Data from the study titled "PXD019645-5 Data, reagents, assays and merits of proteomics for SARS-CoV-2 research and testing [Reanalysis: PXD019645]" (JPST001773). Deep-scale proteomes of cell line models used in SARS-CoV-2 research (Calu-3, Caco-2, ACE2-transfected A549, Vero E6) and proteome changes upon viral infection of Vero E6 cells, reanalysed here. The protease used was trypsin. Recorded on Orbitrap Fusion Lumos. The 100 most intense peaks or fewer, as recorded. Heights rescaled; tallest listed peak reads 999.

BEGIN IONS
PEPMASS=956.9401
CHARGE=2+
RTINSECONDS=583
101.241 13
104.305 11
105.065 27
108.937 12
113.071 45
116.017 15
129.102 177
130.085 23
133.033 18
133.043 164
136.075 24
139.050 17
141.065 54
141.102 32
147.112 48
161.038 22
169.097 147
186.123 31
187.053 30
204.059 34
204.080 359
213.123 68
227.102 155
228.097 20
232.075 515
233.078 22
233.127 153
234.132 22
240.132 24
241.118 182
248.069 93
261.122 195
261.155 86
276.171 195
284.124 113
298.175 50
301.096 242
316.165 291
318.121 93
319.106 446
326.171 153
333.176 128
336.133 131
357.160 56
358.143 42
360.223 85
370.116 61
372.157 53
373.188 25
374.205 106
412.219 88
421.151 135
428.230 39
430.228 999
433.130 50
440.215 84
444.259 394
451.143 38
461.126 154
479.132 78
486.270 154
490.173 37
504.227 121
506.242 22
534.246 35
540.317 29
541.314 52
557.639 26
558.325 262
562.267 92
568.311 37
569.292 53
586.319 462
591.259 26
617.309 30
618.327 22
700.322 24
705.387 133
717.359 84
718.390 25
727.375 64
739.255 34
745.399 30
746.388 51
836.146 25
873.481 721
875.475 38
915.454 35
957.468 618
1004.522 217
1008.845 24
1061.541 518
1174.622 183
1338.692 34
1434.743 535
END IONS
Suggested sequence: C(cam)ASC(cam)PYLGMPAFKPGEK
Conf.: 99%
Modified residues: carbamidomethylation on C1 and carbamidomethylation on C4; Elemental formula: C84H129N21O24S3; Calculated monoisotopic mass: 1911.8681 Da; Mass error: -1.3 ppm; Explained intensity: 68%; Residues the ladder does not order: C1-A2, P5-Y6, P10-A11, G15-E16
Annotation: 129.102 -> y1-H2O, 130.085 -> y1-NH3, 133.043 -> a1, 136.075 -> immonium Y, 141.102 -> int. PA-CO, 147.112 -> y1, 169.097 -> int. PA, 204.080 -> a2, 232.075 -> b2, 233.078 -> b2 isotope, 233.127 -> int. PY-CO, 234.132 -> int. PY-CO isotope, 248.069 -> int. SC(cam), 261.122 -> int. PY, 276.171 -> int. FK, 284.124 -> int. PGE, 301.096 -> b3-H2O, 316.165 -> int. PAF, 319.106 -> b3, 333.176 -> y3, 357.160 -> int. GMPA, 374.205 -> int. PYL, 412.219 -> y4-H2O, 421.151 -> int. C(cam)PY, 430.228 -> y4, 444.259 -> int. PAFK, 451.143 -> a4, 461.126 -> b4-H2O, 479.132 -> b4, 540.317 -> y5-H2O, 541.314 -> int. PAFKP, 558.325 -> y5, 562.267 -> int. PYLGM, 705.387 -> y6, 739.255 -> b6, 873.481 -> y8, 1004.522 -> y9, 1061.541 -> y10, 1174.622 -> y11, 1434.743 -> y13